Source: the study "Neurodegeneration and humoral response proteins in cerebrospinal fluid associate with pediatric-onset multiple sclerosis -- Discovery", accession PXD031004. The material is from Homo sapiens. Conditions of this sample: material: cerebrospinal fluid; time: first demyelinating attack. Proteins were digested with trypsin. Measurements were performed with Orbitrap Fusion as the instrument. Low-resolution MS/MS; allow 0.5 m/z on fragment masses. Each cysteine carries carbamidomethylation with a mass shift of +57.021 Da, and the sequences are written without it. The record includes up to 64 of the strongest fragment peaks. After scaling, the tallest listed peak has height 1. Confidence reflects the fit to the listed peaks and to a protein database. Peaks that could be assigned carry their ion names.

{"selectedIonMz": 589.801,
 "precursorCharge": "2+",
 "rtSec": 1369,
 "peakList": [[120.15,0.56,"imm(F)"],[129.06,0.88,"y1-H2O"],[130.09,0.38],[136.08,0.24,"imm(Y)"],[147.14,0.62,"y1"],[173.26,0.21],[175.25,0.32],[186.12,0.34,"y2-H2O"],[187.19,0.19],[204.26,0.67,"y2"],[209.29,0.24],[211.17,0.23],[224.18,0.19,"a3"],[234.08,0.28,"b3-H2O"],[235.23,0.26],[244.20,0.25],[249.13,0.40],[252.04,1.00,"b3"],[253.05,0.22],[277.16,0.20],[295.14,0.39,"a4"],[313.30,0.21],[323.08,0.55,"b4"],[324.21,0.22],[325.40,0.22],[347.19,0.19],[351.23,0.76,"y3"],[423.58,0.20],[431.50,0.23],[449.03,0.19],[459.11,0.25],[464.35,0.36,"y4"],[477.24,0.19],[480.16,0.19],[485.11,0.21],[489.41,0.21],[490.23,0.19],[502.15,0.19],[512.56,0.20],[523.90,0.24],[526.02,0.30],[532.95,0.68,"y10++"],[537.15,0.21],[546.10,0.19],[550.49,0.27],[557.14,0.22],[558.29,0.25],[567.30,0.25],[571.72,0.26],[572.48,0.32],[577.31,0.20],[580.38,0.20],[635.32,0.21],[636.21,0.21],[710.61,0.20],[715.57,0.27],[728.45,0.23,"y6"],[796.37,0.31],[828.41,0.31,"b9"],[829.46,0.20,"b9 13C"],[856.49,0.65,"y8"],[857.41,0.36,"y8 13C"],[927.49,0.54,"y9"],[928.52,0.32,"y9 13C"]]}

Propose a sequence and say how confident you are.
GGHAGATYIFGK [firm]